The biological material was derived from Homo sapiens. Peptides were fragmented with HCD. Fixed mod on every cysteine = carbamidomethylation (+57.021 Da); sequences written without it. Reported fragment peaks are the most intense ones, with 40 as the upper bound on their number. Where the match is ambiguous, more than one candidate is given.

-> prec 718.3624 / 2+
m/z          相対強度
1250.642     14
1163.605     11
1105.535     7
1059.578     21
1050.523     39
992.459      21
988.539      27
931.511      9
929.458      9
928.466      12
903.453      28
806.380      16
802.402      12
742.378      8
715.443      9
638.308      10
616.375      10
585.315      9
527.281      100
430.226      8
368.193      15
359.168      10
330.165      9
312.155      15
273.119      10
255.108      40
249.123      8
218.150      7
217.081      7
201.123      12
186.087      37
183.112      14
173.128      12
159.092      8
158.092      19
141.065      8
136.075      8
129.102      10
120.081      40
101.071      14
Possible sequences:
1) NASLFTFQPPDAK (firm)
Modifications: none | Precursor error: -2.8 ppm | Matched intensity: 64% | Protein: Synaptopodin-2 (SYNPO2, Q9UMS6) | Location: 973-985 | Precursor neutral mass: 1434.710 Da | Order not fixed by the main ion series: N1-A2, F7-Q8, P10-D11, A12-K13
Peak assignments:
immonium Q	101.07
immonium F	120.08
y1-H2O	129.10
a2	158.09
b2	186.09
y2-NH3	201.12
y2	218.15
int(FT)	249.12
b3-H2O	255.11
b3	273.12
b4-H2O	368.19
y4	430.23
y5	527.28
y6-NH3	638.31
y7	802.40
y8	903.45
y9	1050.52
y10	1163.61
y11	1250.64